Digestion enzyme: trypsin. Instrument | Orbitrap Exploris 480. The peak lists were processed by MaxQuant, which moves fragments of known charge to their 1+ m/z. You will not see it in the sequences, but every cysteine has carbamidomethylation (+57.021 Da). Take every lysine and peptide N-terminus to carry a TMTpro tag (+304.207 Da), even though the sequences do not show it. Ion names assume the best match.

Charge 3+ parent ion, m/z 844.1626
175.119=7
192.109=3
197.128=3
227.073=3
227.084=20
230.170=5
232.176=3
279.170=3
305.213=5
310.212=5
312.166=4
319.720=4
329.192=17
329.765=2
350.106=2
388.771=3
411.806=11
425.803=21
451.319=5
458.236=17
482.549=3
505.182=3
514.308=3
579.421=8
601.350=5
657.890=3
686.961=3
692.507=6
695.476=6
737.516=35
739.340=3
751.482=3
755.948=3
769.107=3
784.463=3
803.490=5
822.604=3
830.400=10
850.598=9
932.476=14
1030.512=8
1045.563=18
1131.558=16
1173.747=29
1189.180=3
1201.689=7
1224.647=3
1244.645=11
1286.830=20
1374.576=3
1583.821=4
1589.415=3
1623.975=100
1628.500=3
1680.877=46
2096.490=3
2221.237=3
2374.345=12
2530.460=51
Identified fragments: 175.12 is y1 +R, 329.19 is y3 +PG, 458.24 is y4 +E, 830.40 is y8, 1030.51 is y10 +SL, 1131.56 is y11 +T, 1244.65 is y12 +L, 1583.82 is y15 +PEI, 1680.88 is y16 +P, 737.52 is b1 +K, 850.60 is b2 +I, 425.80 is b2^2, 1173.75 is b5 +PPE, 1286.83 is b6 +I, 312.17 is y3-17, 822.60 is a2, 2530.46 is prec, 305.21 is whole tag
Top candidate: KIPPEILTSLSGIDEPGR 99%
Modified residues: only the fixed ones
Theoretical neutral mass: 2529.4663 Da
Precursor error: -0.1 ppm
Matched intensity: 51%
Bond coverage: 11 of 17
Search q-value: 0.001